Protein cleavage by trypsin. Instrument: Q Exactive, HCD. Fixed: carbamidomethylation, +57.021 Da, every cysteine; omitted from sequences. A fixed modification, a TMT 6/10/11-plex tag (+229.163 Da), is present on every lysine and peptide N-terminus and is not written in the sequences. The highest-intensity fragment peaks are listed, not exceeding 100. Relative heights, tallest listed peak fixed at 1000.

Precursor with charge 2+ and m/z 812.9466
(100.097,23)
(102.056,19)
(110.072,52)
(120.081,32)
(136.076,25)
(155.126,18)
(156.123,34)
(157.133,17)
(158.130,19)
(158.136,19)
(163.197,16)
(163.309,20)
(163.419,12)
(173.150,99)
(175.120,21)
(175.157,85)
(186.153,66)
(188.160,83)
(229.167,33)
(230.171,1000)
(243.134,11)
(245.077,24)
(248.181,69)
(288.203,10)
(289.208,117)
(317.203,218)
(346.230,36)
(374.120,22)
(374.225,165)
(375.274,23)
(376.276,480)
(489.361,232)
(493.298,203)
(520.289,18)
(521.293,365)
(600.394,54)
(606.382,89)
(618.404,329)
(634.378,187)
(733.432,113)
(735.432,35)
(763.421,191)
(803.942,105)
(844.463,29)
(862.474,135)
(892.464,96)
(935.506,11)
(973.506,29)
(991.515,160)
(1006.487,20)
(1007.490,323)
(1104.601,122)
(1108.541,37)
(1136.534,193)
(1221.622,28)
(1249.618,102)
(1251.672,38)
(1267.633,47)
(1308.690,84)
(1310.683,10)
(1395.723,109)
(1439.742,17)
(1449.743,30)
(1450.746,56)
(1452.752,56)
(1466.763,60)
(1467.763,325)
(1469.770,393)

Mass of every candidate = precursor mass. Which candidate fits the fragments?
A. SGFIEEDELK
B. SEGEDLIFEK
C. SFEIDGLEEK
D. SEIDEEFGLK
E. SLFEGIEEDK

The peptide is SGFIEEDELK (A). Ion matches (b and y): 18 for A, 5 for B, 5 for C, 6 for D and 6 for E.

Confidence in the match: very high
Explained peaks: 230.171 [whole tag]; 376.276 [y1]; 521.293 [b3]; 618.404 [y3]; 1007.490 [b7]; 489.361 [y2]; 317.203 [b1]; 493.298 [a3]; 1136.534 [b8]; 763.421 [b5]; 634.378 [b4]; 374.225 [b2]; 991.515 [y6]; 862.474 [y5]; 1104.601 [y7]; 289.208 [a1]; 733.432 [y4]; 803.942 [prec-18^2]; 1249.618 [b9]; 892.464 [b6]; 606.382 [a4]; 1308.690 [y9]; 600.394 [y3-18]; 1251.672 [y8]; 1108.541 [a8]; 346.230 [a2]; 120.081 [Imm-F]; 973.506 [y6-18]; 844.463 [y5-18]; 1221.622 [a9]; 245.077 [int(ED)]; 374.120 [int(EED)]; 102.056 [Imm-E]; 243.134 [int(IE)]